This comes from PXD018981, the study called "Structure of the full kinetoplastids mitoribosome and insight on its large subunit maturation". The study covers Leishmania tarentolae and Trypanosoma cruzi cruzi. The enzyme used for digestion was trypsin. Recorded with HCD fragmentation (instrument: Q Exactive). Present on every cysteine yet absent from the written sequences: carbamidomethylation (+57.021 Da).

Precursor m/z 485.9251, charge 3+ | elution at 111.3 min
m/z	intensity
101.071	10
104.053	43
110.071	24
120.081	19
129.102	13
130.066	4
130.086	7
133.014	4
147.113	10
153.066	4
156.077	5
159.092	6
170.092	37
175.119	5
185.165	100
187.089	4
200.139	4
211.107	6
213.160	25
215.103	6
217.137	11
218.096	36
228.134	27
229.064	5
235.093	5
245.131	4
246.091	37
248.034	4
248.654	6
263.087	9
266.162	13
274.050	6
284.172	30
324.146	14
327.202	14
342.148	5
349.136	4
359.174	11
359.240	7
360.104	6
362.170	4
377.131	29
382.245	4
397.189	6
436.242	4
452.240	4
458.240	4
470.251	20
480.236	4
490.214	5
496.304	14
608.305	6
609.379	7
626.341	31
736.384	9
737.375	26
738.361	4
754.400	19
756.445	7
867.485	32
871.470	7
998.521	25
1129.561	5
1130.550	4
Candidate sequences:
1) VLNMMIQGVWHK | 99%
PTMs: none
Molecular formula: C66H106N18O15S2
Calculated mass: 1454.7526 Da
Mass error: +0.6 ppm
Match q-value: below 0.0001
Residues the ladder does not order: V1-L2, G8-V9
Annotated peaks:
* 147.113 = y1
* 284.172 = y2
* 470.251 = y3
* 626.341 = y5
* 754.400 = y6
* 867.485 = y7
* 998.521 = y8
* 1129.561 = y9
* 213.160 = b2
* 327.202 = b3
* 458.240 = b4
* 129.102 = y1-H2O
* 130.086 = y1-NH3
* 266.162 = y2-H2O
* 452.240 = y3-H2O
* 737.375 = y6-NH3
* 185.165 = a2
* 200.139 = int. LN-CO
* 217.137 = int. MI-CO
* 218.096 = int. NM-CO
* 228.134 = int. LN
* 235.093 = int. MM-CO
* 245.131 = int. MI
* 246.091 = int. NM
* 263.087 = int. MM
* 324.146 = int. WH
* 359.174 = int. LNM
* 377.131 = int. NMM
* 480.236 = int. GVWH
* 490.214 = int. LNMM
* 101.071 = imm Q
* 104.053 = imm M
* 110.071 = imm H
* 159.092 = imm W